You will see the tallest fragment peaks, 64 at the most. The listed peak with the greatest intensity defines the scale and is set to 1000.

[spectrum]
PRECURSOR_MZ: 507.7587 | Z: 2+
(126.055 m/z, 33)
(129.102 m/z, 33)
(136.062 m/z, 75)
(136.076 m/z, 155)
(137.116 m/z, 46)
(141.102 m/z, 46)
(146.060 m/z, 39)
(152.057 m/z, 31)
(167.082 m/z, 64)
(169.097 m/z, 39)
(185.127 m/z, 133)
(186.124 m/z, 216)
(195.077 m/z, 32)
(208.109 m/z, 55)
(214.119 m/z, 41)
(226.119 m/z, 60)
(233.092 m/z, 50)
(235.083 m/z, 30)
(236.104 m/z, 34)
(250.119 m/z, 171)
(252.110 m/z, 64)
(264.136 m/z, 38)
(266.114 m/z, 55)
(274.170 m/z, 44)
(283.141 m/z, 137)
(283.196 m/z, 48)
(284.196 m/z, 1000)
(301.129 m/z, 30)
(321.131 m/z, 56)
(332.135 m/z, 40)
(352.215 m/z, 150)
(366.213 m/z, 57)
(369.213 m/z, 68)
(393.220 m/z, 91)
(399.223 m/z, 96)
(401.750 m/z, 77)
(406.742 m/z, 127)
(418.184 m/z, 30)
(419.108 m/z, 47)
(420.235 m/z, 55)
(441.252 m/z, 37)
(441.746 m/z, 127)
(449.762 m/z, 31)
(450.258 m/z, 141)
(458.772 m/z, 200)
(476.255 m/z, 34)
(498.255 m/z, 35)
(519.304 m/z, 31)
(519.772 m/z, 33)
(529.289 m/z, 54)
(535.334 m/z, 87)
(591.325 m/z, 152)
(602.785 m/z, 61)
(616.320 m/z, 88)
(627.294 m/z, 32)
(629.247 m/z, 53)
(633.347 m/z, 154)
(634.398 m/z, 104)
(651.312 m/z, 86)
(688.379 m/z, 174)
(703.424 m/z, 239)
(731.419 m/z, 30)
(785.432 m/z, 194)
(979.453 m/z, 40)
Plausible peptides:
- NVS(+79.97)VK(+8.01)DVR(+10.01) (0.99)
Modified residues: phosphorylation on S3, a heavy SILAC label on K5 and a heavy SILAC label on R8
Calculated mass: 1013.5026 Da
Precursor mass error: +0.3 ppm
Cleavages seen: 6 of 7
Neutral mass: 1013.503 Da
Fragment ions:
- 185.127: y1+
- 186.124: a2+
- 214.119: b2+
- 283.141: b3-H3PO4+
- 284.196: y2+
- 352.215: y6-H3PO4++
- 399.223: y3+
- 401.750: y7-H3PO4++
- 458.772: precursor-H3PO4++
- 535.334: y4+
- 633.347: b6-H3PO4+
- 634.398: y5+
- 703.424: y6-H3PO4+

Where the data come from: Sample from Homo sapiens. MS instrument: Orbitrap Fusion.